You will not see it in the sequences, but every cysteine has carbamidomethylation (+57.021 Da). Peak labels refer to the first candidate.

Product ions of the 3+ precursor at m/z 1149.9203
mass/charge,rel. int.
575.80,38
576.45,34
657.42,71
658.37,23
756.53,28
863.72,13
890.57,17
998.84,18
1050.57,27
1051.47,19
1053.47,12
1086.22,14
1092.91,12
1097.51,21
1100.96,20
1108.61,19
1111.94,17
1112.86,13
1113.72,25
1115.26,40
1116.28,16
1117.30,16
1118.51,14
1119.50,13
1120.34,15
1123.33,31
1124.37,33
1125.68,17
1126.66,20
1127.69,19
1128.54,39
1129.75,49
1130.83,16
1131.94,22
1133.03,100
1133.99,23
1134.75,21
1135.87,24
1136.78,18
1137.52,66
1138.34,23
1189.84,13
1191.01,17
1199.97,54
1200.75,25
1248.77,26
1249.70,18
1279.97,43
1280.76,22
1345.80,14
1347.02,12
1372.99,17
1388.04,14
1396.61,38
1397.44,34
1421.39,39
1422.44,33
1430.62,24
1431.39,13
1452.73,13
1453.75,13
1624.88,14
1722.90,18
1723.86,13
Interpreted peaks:
657.42  y(7)
658.37  y(7) isotope
756.53  y(8)
863.72  y(17)²⁺
890.57  b(7) or b(15)²⁺
998.84  y(19)²⁺
1050.57  b(8)
1051.47  b(8) isotope
1053.47  y(11)
1100.96  y(21)²⁺
1199.97  y(23)²⁺
1248.77  b(10)
1249.70  b(10) isotope
1279.97  y(24)²⁺
1372.99  y(25)²⁺
1396.61  b(24)²⁺
1430.62  y(26)²⁺
1452.73  b(12)
1453.75  b(12) isotope
1722.90  b(14)
1723.86  b(14) isotope
Ranked matches:
1) TIQFVDWCPTGFK(+43.01)VGINYQPPTVVPGGDLAK | 0.30

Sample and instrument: Sample origin: Mus musculus. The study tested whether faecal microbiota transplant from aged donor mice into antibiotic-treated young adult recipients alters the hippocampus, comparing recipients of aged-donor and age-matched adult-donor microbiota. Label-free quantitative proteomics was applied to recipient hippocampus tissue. enzyme=trypsin. Measured on Orbitrap Fusion ETD (CID). MS2 resolution: low (0.5 m/z tolerance).